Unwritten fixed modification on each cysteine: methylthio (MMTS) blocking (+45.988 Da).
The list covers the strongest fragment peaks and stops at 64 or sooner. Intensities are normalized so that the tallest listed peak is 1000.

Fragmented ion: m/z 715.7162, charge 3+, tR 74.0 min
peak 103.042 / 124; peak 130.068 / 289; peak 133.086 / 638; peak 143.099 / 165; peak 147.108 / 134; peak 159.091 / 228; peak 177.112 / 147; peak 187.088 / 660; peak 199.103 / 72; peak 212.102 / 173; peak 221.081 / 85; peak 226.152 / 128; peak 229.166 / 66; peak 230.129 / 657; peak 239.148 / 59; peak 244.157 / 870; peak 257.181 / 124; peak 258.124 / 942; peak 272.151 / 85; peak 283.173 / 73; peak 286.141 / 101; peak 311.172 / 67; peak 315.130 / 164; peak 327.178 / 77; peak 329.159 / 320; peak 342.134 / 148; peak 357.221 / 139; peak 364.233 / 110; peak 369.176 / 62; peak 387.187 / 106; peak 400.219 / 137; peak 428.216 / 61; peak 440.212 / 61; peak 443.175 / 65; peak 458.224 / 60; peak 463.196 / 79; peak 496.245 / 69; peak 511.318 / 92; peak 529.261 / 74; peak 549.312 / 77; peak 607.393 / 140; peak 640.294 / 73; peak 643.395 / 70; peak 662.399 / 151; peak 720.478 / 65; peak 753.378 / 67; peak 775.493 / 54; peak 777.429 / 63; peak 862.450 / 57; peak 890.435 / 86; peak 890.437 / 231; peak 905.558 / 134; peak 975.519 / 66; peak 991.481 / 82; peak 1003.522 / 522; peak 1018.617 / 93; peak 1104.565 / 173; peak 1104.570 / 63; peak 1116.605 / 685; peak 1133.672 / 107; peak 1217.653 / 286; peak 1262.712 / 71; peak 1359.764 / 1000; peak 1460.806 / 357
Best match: AWAADGITPEDINALHLIPK 0.90
Modified residues: none
Monoisotopic mass: 2144.1266 Da
Mass error: +0.1 ppm
Matched intensity: 37%
Bond coverage: 9 of 19
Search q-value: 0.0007
Fragment annotation: 159.09 imm(W), 230.13 a2, 258.12 b2, 286.14 internal-DGI, 315.13 internal-AADG, 329.16 b3, 364.23 internal-LHL, 387.19 internal-DGIT, 443.18 internal-TPED, 607.39 y5, 640.29 internal-PEDINA, 720.48 y6, 905.56 y8, 1133.67 y10, 1262.71 y11, 1359.76 y12, 1460.81 y13

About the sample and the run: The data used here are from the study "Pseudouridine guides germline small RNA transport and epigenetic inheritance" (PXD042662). Species: Arabidopsis thaliana. Anti-GFP magnetic bead co-IP from GFP-NHP2 or Col-0 tissue; in-solution trypsin digestion (TCEP, MMTS); Evosep One 88 min gradient on C18 column; Orbitrap Exploris 480, positive mode DDA, HCD. The sample: extract: anti-GFP immunoprecipitation. Digestion was done with trypsin. Acquisition was done on Orbitrap Exploris 480.